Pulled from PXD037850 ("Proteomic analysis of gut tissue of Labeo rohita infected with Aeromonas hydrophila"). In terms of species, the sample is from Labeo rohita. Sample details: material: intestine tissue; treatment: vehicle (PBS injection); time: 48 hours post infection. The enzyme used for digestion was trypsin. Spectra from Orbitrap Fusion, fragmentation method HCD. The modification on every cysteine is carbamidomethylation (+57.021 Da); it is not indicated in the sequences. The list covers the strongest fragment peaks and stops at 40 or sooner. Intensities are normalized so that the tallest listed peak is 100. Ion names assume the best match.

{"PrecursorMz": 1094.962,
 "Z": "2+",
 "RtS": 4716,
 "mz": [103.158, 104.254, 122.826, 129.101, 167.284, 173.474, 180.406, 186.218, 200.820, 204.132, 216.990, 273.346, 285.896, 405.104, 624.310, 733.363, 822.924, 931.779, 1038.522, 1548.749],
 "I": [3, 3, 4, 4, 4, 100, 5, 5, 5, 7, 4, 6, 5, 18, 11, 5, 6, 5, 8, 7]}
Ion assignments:
y2 204.132
y5 624.310
y9 1038.522
b3 405.104
y1-H2O 129.101
Top hit: CEDIDECTQTAEICIFGK
ID confidence: 0.60
Close rivals: none of these, 0.40
Neutral mass: 2187.909 Da